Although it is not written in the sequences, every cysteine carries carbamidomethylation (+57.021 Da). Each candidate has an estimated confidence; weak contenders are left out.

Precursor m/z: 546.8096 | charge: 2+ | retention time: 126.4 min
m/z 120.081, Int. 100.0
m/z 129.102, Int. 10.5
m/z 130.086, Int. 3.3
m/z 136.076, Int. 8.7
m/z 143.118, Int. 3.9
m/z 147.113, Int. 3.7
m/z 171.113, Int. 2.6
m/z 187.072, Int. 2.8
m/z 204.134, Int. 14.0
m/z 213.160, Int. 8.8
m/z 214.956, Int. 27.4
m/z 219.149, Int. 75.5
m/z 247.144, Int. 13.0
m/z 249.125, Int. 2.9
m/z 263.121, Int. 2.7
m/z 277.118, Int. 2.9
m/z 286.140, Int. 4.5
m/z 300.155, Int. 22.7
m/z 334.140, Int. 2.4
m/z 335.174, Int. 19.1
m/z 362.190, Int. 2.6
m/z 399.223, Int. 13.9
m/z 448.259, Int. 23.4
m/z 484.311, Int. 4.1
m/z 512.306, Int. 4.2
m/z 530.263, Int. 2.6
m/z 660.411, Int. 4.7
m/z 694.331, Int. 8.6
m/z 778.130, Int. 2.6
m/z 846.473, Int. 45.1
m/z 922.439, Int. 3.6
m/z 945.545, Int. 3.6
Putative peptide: FVGELVLMGK 99%
Modifications: none | Calculated monoisotopic mass: 1091.6049 Da | Precursor mass error: -0.2 ppm | Matched intensity: 82% | Backbone bonds with an ion: 7 of 9 | Source protein: DNA-directed RNA polymerase subunit alpha (rpoA, B9L6T7) | Observed mass: 1091.605 Da
Fragment ions: imm. F (120.081), y1-H2O (129.102), y1-NH3 (130.086), y1 (147.113), internal GE (187.072), y2 (204.134), internal LV (213.160), a2 (219.149), b2 (247.144), internal VGE (286.140), internal GEL (300.155), y3 (335.174), internal VGEL (399.223), y4 (448.259), y6 (660.411), y8 (846.473), y9 (945.545)

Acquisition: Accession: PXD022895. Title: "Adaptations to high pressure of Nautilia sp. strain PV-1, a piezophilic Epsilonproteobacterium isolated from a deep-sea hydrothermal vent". The sample derives from Nautilia sp. PV-1. The study examines how hydrostatic pressure affects protein expression in a piezophilic, thermophilic, chemolithoautotrophic deep-sea vent bacterium. Cells were grown in a high-pressure continuous culture at high pressure (20 MPa) and low pressure, and in low-pressure batch culture, and compared by label-free spectral-counting proteomics with two biological and two technical replicates. Recorded for this sample: strain: PV-1; material: cells; genome: NZ_CP026530. Proteolytic enzyme: trypsin. Measurements were performed with Q Exactive HF as the instrument.